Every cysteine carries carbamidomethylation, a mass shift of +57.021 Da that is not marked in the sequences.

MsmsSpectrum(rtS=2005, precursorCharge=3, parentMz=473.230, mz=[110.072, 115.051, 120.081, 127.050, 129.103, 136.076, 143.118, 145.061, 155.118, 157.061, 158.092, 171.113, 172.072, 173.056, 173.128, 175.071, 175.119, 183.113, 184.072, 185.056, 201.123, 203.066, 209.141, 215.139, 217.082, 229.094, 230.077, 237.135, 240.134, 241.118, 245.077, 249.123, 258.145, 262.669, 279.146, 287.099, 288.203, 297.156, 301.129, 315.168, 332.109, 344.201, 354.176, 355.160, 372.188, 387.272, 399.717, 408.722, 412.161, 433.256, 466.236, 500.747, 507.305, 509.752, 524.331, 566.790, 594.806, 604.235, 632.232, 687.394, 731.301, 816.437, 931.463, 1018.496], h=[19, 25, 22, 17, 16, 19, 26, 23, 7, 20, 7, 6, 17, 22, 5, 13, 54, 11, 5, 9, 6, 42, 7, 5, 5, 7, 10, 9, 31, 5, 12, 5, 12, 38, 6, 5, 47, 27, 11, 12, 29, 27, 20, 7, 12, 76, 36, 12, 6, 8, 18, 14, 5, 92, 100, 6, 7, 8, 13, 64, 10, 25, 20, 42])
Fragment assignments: 175.119 y1 +R | 288.203 y2 +I | 387.272 y3 +V | 524.331 y4 +H | 262.669 y4^2 | 687.394 y5 +Y | 344.201 y5^2 | 816.437 y6 +E | 408.722 y6^2 | 931.463 y7 +D | 466.236 y7^2 | 1018.496 y8 +S | 509.752 y8^2 | 594.806 y10^2 +GI | 115.051 b2 +GG | 230.077 b3 +N(deam) | 287.099 b4 +G | 158.092 y1-17 | 507.305 y4-17 | 399.717 y6-18^2 | 500.747 y8-18^2 | 143.118 internal GI-28 | 145.061 internal GN(deam)-28 | 171.113 internal GI | 173.056 internal GN(deam) | 173.128 internal IS-28 | 175.071 internal SD-28 | 183.113 internal IS-18 | 185.056 internal SD-18 | 201.123 internal IS | 203.066 internal SD | 209.141 internal HV-28 | 217.082 internal DE-28 | 237.135 internal HV | 240.134 internal GIS-18 | 245.077 internal DE | 258.145 internal GIS | 301.129 internal YH | 332.109 internal SDE | 110.072 H immonium | 136.076 Y immonium
Sequence: GGN(deam)GISDEYHVIR
Reliability: high
Formula: C60H92N18O22 | Intensity explained: 80% | Cleavages seen: 11 of 12 | Protein match: Glutaryl-CoA dehydrogenase, mitochondrial (GCDH, Q92947) | Stretches of unproven order: none

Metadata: organism=Homo sapiens. Fragmentation: HCD.